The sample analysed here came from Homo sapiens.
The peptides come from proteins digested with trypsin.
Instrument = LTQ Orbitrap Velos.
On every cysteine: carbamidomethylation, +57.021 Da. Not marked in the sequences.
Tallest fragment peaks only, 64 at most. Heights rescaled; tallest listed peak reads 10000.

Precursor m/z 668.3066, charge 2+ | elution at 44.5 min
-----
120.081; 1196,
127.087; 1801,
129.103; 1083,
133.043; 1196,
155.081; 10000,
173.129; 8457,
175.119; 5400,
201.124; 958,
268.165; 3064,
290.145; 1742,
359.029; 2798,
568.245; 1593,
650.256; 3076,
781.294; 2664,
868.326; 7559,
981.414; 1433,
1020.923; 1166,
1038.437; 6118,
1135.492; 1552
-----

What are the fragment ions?
155.08: int PG, 173.13: a2, 868.33: y7, 1038.44: y9, 175.12: y1, 650.26: y5, 268.17: int LPG, 781.29: y6, 127.09: int PG-CO, 290.15: y2, 568.25: y10++, 1135.49: y10, 981.41: y8, 133.04: immonium C(cam), 201.12: b2

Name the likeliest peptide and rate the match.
{"SLPGLSMCAEDR": 0.99}

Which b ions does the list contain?
b2.

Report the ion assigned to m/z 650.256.
m/z 650.256 represents y5, namely the last 5 residues (CAEDR), charge 1+.